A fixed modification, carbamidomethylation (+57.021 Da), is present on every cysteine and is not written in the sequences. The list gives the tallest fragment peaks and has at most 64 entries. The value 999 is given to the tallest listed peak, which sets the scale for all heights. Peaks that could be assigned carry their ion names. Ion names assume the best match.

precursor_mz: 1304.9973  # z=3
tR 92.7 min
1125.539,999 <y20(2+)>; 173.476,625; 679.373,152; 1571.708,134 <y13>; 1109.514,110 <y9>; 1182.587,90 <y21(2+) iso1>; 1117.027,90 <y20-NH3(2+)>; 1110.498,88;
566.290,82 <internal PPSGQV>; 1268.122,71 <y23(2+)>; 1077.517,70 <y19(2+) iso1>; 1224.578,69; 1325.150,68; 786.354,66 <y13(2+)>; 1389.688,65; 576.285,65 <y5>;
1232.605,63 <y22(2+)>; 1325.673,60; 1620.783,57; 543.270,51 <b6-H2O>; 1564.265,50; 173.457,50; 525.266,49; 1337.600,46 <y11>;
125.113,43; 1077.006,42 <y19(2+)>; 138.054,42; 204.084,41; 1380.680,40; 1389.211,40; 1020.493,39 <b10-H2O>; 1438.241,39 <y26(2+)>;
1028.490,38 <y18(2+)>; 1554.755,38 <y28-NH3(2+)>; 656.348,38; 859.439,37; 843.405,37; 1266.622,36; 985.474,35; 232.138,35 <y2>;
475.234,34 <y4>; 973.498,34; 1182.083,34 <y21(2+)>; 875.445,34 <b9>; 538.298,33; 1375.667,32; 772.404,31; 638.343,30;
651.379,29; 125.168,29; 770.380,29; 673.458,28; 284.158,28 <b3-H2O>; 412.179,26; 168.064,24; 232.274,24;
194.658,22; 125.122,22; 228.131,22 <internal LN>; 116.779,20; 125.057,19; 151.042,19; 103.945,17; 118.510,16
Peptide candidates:
1. LSTSATLNSYVQLATLPPSGQVLPHNNPCYITGWGR: 0.90
PTMs: only the fixed ones
Calculated monoisotopic mass: 3911.9629 Da
Mass error: +1.8 ppm
Cleavages seen: 14 of 35
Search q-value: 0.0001
Observed mass: 3911.970 Da
Residues the ladder does not order: L1-S9, V11-L13, S19-L23, P24-H25, P28-I31, G33-W34, G35-R36

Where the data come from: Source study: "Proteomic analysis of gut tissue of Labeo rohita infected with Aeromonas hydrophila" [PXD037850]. Taxonomy: Labeo rohita. Sample conditions: material: intestine tissue; treatment: vehicle (PBS injection); time: 48 hours post infection. Protease for the digest: trypsin. Fragment spectra were generated by HCD and measured on Orbitrap Fusion.